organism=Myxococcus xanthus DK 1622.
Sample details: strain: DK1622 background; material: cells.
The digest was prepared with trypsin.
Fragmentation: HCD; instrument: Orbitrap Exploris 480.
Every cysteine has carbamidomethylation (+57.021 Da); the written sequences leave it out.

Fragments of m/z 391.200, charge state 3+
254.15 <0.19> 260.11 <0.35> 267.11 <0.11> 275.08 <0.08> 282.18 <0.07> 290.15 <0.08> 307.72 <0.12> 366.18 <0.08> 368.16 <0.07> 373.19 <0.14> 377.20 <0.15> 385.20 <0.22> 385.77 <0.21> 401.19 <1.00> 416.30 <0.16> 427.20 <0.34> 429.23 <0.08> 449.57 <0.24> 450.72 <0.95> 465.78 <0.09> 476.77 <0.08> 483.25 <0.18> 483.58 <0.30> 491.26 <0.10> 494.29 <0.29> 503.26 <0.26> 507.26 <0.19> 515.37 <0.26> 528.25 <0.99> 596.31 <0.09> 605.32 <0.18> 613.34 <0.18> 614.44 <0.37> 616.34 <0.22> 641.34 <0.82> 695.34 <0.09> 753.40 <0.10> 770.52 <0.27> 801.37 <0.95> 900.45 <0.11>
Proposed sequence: GTIVCITHDR, 99%
Modified residues: only the fixed ones | Chemical formula: C48H82N16O16S | Calculated monoisotopic mass: 1170.5815 Da | Backbone bonds with an ion: 7 of 9 | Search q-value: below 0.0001 | Organism: Myxococcus xanthus | Order not fixed by the main ion series: G1-T2, D9-R10
Peak annotations:
y2 290.15
y3 427.20
y4 528.25
y5 641.34
y6 801.37
y6++ 401.19
y7++ 450.72
y8++ 507.26
b3-H2O 254.15
prec-H2O+++ 385.20
internal-VC 260.11
internal-IVC 373.19
Probable second peptide in the scan: GEGCGVVVLKR/3 at m/z 391.88, with y3 416.30, y4 515.37, y5 614.44, y7 770.52